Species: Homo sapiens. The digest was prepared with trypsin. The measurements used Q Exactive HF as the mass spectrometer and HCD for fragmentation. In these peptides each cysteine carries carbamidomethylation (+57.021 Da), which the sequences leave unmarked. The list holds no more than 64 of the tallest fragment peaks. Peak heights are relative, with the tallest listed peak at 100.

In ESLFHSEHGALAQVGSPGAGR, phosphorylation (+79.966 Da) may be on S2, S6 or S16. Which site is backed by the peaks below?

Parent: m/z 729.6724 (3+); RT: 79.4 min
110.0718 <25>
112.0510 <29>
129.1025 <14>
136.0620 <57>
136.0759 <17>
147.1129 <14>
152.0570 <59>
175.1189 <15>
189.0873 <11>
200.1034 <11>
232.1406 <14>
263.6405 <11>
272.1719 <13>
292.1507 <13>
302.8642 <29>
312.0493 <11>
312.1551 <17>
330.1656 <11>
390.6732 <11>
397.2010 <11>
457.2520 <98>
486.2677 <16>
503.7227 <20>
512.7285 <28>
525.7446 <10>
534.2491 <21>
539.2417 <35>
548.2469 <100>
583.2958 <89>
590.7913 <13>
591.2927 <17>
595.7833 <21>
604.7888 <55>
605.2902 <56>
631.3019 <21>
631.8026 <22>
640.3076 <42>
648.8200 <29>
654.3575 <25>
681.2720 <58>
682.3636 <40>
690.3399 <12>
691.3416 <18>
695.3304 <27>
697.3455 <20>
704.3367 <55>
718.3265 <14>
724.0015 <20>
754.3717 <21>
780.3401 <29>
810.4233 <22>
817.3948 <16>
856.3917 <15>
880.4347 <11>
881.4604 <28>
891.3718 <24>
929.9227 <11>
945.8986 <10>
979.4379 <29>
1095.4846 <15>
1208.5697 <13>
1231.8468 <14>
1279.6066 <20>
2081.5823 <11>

The site is S16, and the peptide is written ESLFHSEHGALAQVGS[Phospho]PGAGR. The modification must be on S16, not on S6, to fit b10^2+ at 548.2469, y7 at 681.2720 and b13^2+ at 704.3367. Ion(s) b10^2+ at 548.2469, y7 at 681.2720 and b13^2+ at 704.3367: match for S16, no match for S2.

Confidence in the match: 99%
Labelled peaks:
mz,ion
175.1189,y1
232.1406,y2
457.2520,y5
681.2720,y7
780.3401,y8
390.6732,y8^2+
979.4379,y10
330.1656,b3
512.7285,b9^2+
1095.4846,b10
548.2469,b10^2+
1208.5697,b11
604.7888,b11^2+
1279.6066,b12
640.3076,b12^2+
704.3367,b13^2+
263.6405,y6-H3PO4^2+
583.2958,y7-H3PO4
292.1507,y7-H3PO4^2+
682.3636,y8-H3PO4
810.4233,y9-H3PO4
891.3718,y9-NH3
881.4604,y10-H3PO4
880.4347,y18-H3PO4^2+
312.1551,b3-H2O
503.7227,b9-H2O^2+
539.2417,b10-H2O^2+
595.7833,b11-H2O^2+
631.3019,b12-H2O^2+
695.3304,b13-H2O^2+
189.0873,a2
724.0015,precursor-NH3^3+
200.1034,internal AQ
110.0718,Imm-H
605.2902,b11^2+ 13C
631.8026,b12-H2O^2+ 13C